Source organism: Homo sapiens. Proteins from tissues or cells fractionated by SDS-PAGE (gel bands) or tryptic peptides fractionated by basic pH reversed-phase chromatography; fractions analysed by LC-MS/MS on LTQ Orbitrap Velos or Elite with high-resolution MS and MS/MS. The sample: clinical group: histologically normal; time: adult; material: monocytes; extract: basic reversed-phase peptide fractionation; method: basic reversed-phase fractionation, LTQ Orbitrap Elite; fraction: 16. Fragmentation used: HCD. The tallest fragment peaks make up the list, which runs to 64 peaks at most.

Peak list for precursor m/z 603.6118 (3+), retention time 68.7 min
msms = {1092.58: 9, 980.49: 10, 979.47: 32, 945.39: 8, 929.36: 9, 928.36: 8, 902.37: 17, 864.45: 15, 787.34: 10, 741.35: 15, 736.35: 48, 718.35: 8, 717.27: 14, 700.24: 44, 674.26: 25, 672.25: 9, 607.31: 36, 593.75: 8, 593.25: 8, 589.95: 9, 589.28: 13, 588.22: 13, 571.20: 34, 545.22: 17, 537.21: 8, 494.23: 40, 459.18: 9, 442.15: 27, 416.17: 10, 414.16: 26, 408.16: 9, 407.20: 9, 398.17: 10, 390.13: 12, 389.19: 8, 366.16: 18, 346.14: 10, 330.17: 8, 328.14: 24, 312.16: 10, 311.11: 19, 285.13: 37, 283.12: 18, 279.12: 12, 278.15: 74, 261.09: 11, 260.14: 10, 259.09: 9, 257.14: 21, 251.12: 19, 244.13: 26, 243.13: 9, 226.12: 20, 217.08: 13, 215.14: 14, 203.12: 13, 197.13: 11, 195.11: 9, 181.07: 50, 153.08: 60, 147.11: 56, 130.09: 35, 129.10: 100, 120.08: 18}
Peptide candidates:
1. [Carbamyl]-HFMEEIDKEISEMK (confidence 99%)
Error: +0.8 ppm; Explained intensity: 65%; Source protein: Actin-related protein 2/3 complex subunit 4 (ARPC4, P59998); Measured neutral mass: 1807.814 Da; Residues the ladder does not order: none
Annotated peaks: 120.08 is Imm-F, 129.10 is y1-H2O, 130.09 is y1-NH3, 147.11 is y1, 153.08 is a1, 181.07 is b1, 215.14 is internal EI-CO, 217.08 is internal SE, 243.13 is internal EI, 244.13 is internal DK, 251.12 is internal FM-CO, 259.09 is internal EE, 260.14 is y2-H2O, 261.09 is internal ME, 278.15 is y2, 279.12 is internal FM, 312.16 is internal EIS-H2O, 328.14 is b2, 330.17 is internal EIS, 389.19 is y3-H2O, 390.13 is internal MEE, 407.20 is y3, 408.16 is internal FME, 459.18 is b3, 494.23 is y4, 537.21 is internal FMEE, 588.22 is b4, 593.25 is b9-NH3^2, 593.75 is b9-NH3^2 13C, 607.31 is y5, 717.27 is b5, 718.35 is y6-H2O, 736.35 is y6, 741.35 is y12^2, 864.45 is y7, 945.39 is b7, 979.47 is y8